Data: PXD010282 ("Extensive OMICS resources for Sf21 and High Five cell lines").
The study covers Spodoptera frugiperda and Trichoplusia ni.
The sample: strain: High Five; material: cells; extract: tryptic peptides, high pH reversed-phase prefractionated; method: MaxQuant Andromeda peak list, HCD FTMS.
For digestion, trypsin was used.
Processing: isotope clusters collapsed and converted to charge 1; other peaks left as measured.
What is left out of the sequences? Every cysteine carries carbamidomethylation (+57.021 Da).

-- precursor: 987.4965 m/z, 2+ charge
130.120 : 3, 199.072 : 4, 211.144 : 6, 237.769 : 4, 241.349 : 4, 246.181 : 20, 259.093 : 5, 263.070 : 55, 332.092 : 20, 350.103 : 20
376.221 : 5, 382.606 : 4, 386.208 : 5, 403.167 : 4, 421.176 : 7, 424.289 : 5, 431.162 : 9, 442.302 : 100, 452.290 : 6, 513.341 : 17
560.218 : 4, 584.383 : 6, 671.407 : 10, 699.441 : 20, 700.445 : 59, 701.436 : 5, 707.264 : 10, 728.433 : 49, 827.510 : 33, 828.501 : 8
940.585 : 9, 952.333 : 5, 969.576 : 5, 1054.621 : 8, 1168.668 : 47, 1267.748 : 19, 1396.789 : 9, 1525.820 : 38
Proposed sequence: M(ox)DSVEEVNNIVGSAAPVVK (near certain)
Formula: C83H140N22O31S
Calculated monoisotopic mass: 1972.9776 Da
Precursor mass error: +0.5 ppm
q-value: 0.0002
Protein match: Uncharacterized protein LOC113503390 (LOC113503390, A0A7E5WL96)
Taxon: Trichoplusia ni
Residues the ladder does not order: M1-D2, P16-V17, V18-K19
Assignments: 442.302 [y4] | 263.070 [b2] | 728.433 [y8] | 1168.668 [y12] | 1525.820 [y15] | 827.510 [y9] | 332.092 [b3-H2O] | 246.181 [y2] | 350.103 [b3] | 1267.748 [y13] | 513.341 [y5] | 671.407 [y7] | 707.264 [b6] | 1396.789 [y14] | 431.162 [b4-H2O] | 940.585 [y10] | 1054.621 [y11] | 584.383 [y6] | 259.093 [int. EE] | 199.072 [b2-CH4SO]